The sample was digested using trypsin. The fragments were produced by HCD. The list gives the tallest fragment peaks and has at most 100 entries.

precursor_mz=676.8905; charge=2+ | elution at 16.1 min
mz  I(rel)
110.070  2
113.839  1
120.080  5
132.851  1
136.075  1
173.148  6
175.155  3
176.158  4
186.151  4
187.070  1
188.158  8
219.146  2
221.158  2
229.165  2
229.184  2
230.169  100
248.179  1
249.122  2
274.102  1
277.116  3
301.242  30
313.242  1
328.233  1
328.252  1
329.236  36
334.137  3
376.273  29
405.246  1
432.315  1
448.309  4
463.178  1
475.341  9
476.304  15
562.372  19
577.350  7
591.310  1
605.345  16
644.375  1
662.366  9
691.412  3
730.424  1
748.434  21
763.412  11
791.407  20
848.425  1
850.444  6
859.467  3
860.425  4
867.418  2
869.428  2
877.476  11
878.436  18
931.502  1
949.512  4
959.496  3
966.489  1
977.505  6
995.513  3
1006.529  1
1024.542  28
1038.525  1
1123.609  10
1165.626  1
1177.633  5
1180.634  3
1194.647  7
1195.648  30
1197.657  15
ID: [+229.1629]-VFEGESVK[+229.1629]
Certainty: 99%
Modifications: a TMT 6/10/11-plex tag on the N-terminus and a TMT 6/10/11-plex tag on K8
Formula: C56[13C]8H103N11[15N]2O18
Calculated monoisotopic mass: 1351.7753 Da
Precursor error: -6.5 ppm
Bonds covered: 7 of 7
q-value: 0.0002
Order taken from the database: none
Annotation: 120.080 immonium F; 187.070 internal-EG; 230.169 tag ion; 249.122 internal-FE-CO; 274.102 internal-GES; 277.116 internal-FE; 301.242 a1; 329.236 b1; 334.137 internal-FEG; 376.273 y1; 448.309 a2; 463.178 internal-FEGE; 475.341 y2; 476.304 b2; 562.372 y3; 577.350 a3; 605.345 b3; 662.366 b4; 691.412 y4; 730.424 y5-H2O; 748.434 y5; 763.412 a5; 791.407 b5; 850.444 a6; 859.467 y6-H2O; 860.425 b6-H2O; 877.476 y6; 878.436 b6; 949.512 a7; 959.496 b7-H2O; 977.505 b7; 1006.529 y7-H2O; 1024.542 y7